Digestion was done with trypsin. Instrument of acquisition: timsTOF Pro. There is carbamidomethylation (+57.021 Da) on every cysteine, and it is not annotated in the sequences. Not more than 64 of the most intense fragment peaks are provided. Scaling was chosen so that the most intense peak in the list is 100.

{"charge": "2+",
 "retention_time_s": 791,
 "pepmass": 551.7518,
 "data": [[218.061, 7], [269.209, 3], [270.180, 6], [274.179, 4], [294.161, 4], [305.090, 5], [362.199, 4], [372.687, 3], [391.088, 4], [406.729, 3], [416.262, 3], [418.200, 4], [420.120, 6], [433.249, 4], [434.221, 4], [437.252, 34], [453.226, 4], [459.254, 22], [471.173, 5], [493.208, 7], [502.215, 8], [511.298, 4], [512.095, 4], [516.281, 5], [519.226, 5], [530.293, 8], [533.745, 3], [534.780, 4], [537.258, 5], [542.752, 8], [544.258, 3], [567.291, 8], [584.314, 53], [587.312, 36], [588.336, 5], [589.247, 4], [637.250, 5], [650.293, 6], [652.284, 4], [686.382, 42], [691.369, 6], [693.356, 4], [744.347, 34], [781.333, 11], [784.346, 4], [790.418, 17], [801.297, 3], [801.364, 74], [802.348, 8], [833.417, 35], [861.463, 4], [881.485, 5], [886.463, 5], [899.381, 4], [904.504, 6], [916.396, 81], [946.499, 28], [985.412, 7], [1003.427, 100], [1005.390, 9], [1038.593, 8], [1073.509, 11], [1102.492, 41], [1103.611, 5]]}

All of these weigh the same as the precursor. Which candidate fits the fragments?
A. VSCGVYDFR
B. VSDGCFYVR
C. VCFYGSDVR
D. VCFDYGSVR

Answer B: VSDGCFYVR.

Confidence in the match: 99%
Explained peaks:
ion	m/z
internal-GC	218.061
internal-SDGC	420.120
y3	437.252
y8-H2O++	493.208
y8++	502.215
p-H2O++	542.752
y4-NH3	567.291
y4	584.314
y5	744.347
y6-NH3	784.346
y6	801.364
y7-NH3	899.381
y7	916.396
y8-H2O	985.412
y8	1003.427
p	1102.492
Looks chimeric with: GVLM[+15.9949]VGAPGTGK/2 at m/z 551.80, with b3 270.180, y5 459.254, b5 516.281, y6 530.293, y7 587.312, y8 686.382, y9 833.417, y10 946.499